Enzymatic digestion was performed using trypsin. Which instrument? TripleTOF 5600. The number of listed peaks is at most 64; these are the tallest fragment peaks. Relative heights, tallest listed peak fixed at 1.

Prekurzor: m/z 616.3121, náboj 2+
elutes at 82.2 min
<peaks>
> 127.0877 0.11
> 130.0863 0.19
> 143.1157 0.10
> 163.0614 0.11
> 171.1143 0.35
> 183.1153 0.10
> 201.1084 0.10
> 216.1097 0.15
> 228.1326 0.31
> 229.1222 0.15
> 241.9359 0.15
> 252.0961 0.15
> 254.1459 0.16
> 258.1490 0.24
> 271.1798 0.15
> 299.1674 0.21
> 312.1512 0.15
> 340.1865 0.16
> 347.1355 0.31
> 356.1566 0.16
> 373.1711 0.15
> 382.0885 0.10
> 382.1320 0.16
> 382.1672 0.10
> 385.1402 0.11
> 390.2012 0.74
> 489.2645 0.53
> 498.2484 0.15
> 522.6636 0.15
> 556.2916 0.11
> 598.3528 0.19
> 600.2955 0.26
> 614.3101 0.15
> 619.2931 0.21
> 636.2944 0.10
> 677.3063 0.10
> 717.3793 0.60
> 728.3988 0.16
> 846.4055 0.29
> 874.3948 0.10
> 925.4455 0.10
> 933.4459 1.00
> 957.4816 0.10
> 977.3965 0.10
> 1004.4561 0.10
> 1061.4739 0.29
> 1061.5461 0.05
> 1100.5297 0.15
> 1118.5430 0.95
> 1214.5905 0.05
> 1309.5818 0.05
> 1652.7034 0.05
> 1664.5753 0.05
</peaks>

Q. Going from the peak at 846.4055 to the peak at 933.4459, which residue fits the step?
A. That is a gap of 87.0404, so it matches serine (S) (residue mass 87.0320).

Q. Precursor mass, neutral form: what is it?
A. The calculation (m/z − 1.00728) × 2 returns 1230.610 Da.

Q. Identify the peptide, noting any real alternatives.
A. IGGASEVEVNEK [0.99]

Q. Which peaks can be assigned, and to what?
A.
y(3) +NEK 390.20
y(4) +V 489.26
y(6) +VE 717.38
y(7) +E 846.41
y(8) +S 933.45
y(11) +GGA 1118.54
b(2) +IG 171.11
b(3) +G 228.13
b(4) +A 299.17
b(7) +SEV 614.31
y(1)-NH3 130.09
y(2)-H2O 258.15
y(3)-NH3 373.17
y(5)-H2O 600.30
y(11)-H2O 1100.53
a(2) 143.12

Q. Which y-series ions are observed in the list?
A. y3, y4, y6, y7, y8 and y11.